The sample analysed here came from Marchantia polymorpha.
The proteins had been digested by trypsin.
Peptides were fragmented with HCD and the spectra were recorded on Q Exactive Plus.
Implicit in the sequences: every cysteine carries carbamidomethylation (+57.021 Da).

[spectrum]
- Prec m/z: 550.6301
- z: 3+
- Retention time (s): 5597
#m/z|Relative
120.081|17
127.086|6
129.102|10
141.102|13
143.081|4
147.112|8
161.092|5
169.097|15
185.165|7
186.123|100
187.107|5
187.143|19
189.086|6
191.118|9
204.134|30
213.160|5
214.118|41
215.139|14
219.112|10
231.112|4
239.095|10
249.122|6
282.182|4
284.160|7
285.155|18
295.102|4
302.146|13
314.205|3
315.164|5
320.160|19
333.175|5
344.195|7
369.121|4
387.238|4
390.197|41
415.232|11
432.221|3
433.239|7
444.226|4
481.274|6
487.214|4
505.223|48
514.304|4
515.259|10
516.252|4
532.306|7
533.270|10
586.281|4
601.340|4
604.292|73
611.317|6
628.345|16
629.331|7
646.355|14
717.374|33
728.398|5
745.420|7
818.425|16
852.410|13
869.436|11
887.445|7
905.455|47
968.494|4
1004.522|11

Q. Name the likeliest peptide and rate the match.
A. NVAFTLVSTLVDGEGK
P(correct): 99%

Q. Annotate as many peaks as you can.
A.
- 120.081: immonium F
- 129.102: y1-H2O
- 147.112: y1
- 161.092: int ST-CO
- 185.165: int LV-CO
- 186.123: a2
- 187.107: y2-NH3
- 187.143: int TL-CO
- 189.086: int ST
- 191.118: int AF-CO
- 204.134: y2
- 213.160: int LV
- 214.118: b2
- 215.139: int TL
- 219.112: int AF
- 231.112: int FT-H2O
- 249.122: int FT
- 285.155: b3
- 302.146: int AFT-H2O
- 314.205: int TLV
- 315.164: y3-H2O
- 320.160: int AFT
- 333.175: y3
- 390.197: y4
- 432.221: b4
- 444.226: y9-H2O++
- 487.214: y5-H2O
- 505.223: y5
- 515.259: b5-H2O
- 533.270: b5
- 586.281: y6-H2O
- 604.292: y6
- 628.345: b6-H2O
- 629.331: b6-NH3
- 646.355: b6
- 717.374: y7
- 728.398: b7-NH3
- 745.420: b7
- 818.425: y8
- 887.445: y9-H2O
- 905.455: y9
- 1004.522: y10

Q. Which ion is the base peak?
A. m/z 186.123 = a2; the first 2 residues (NV), charge 1+, minus CO.

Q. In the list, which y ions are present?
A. y1, y2, y3, y4, y5, y6, y7, y8, y9 and y10.

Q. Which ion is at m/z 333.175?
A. The annotation at m/z 333.175 is y3, which stands for the last 3 residues (EGK), charge 1+.